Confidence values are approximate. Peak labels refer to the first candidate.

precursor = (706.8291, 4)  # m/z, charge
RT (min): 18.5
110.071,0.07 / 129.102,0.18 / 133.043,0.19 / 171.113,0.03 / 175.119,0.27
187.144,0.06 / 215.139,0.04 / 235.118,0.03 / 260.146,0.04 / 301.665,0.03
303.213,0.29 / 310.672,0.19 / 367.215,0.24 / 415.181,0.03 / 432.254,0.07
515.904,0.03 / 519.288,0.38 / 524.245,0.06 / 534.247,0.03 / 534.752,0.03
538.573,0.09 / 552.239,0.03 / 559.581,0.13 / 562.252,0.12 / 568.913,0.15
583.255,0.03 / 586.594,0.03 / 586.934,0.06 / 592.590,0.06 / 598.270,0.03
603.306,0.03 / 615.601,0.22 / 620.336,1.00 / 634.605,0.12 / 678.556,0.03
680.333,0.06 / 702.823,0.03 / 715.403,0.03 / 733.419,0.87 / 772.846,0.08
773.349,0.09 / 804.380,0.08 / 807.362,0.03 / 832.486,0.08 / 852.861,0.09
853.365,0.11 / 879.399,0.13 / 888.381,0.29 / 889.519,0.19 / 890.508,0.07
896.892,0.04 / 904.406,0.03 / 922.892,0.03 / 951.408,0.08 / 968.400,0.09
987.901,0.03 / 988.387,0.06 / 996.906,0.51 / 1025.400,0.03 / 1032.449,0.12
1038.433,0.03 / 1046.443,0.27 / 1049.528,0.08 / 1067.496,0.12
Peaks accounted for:
175.12,y1
303.21,y2
432.25,y3
519.29,y4
260.15,y4++
620.34,y5
310.67,y5++
733.42,y6
367.22,y6++
832.49,y7
889.52,y8
1049.53,y9
879.40,y15++
904.41,y23+++
678.56,y23++++
171.11,b2
415.18,b4
552.24,b5
680.33,b6
1067.50,b9
534.25,b9++
772.85,b13++
852.86,b14++
568.91,b14+++
888.38,b15++
592.59,b15+++
968.40,b16++
996.91,b17++
1046.44,b18++
603.31,y5-NH3
301.67,y5-H2O++
715.40,y6-H2O
951.41,b8-NH3
987.90,b17-H2O++
988.39,b17-NH3++
524.25,a5
187.14,int LT-CO
215.14,int LT
235.12,int PH
110.07,immonium H
133.04,immonium C(cam)
534.75,b9++ 13C
773.35,b13++ 13C
853.37,b14++ 13C
Suggested sequence: LGEDHKQC(+57.02)VPHDQC(+57.02)AC(+57.02)GVLTSEKR
Probability: 99%
Other possibilities: n/a
Modified residues: carbamidomethylation on C8, carbamidomethylation on C14 and carbamidomethylation on C16 | Chemical formula: C114H186N38O40S3 | Monoisotopic mass: 2823.2851 Da | Precursor error: +0.8 ppm | Intensity explained: 81% | Species: Homo sapiens | Order not fixed by the main ion series: E3-D4, Q7-V9, P10-Q13

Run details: This sample is of Homo sapiens origin. Recorded for this sample: material: urine; clinical group: healthy; extract: protein fraction (ultrafiltration retentate, digested); fraction: fraction 7-9; method: LC-MS/MS, Q Exactive. The fragments were produced by HCD.